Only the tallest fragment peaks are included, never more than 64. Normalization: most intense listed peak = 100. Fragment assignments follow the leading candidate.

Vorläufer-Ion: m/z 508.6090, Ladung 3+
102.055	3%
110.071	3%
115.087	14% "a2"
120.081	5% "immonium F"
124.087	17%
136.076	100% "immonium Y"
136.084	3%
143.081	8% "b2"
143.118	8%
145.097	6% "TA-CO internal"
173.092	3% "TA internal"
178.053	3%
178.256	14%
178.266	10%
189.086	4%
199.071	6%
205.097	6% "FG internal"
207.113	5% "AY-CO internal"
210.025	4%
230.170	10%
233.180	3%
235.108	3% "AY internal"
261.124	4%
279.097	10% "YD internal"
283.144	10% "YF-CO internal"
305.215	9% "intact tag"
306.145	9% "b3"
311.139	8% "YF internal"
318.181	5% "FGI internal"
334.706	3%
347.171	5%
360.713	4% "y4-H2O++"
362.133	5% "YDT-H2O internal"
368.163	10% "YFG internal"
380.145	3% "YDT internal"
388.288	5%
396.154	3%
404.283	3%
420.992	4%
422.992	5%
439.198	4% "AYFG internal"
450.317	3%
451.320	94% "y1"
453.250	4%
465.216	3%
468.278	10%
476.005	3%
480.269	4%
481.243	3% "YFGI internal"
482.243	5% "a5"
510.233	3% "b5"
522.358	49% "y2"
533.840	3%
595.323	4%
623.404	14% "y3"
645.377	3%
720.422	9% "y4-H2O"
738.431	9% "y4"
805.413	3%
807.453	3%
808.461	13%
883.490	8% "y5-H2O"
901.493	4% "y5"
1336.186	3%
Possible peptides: {"AAYFGIYDTAK(tmtpro)": "99%"}
Modified residues: a TMTpro tag on K11 | Formula: C66[13C]7H107N13[15N]2O20 | Precursor mass error: +3.9 ppm | Bonds covered: 8 of 10 | Source protein: ADP/ATP translocase 2 (Slc25a5, P51881) | Species: Mus musculus | Observed mass: 1522.805 Da | Order not shown by the fragments: F4-G5

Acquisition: Species of origin: Mus musculus. Recorded for this sample: material: heart. The protease here was trypsin. The peptide ions were fragmented by HCD; the mass spectrometer was Orbitrap Fusion Lumos.